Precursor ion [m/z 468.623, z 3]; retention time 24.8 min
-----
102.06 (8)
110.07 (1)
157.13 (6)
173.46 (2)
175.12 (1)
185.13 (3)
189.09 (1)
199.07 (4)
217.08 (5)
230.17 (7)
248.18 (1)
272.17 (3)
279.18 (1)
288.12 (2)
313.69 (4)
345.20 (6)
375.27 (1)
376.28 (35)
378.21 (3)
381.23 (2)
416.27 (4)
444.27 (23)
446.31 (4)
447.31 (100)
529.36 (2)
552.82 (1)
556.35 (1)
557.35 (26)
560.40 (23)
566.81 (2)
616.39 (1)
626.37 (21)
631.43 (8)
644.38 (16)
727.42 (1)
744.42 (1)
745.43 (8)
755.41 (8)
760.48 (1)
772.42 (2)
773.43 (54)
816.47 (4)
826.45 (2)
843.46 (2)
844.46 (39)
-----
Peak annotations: {"y1 +K(+229.16)": 376.28, "y2 +A": 447.31, "y3 +I": 560.40, "y4 +A": 631.43, "y5 +E": 760.48, "b1 +(+229.16)-D": 345.20, "b2 +V": 444.27, "b3 +I": 557.35, "b4 +S": 644.38, "b5 +E": 773.43, "b6 +A": 844.46, "b4-H2O": 626.37, "b5-H2O": 755.41, "b6-H2O": 826.45, "a2": 416.27, "a3": 529.36, "a4": 616.39, "a5": 745.43, "a6": 816.47, "internal AI-CO": 157.13, "internal AI": 185.13, "internal SE-CO": 189.09, "internal SE-H2O": 199.07, "internal SE": 217.08, "internal SEA": 288.12, "immonium E": 102.06, "whole tag": 230.17}
Putative peptide: (+229.16)-DVISEAIAK(+229.16), confident, 99%
Explained intensity: 92%
Bonds covered: 8 of 8
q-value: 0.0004
Taxon: Homo sapiens
Measured neutral mass: 1402.847 Da
Residues whose order the peaks leave open: none

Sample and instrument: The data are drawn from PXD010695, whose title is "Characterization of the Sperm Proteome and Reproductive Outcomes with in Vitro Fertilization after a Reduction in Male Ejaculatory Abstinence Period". The sample derives from Homo sapiens. The sample: material: sperm from semen; clinical group: normal. The digest was prepared with trypsin. Instrument: Orbitrap Fusion (fragmentation by HCD).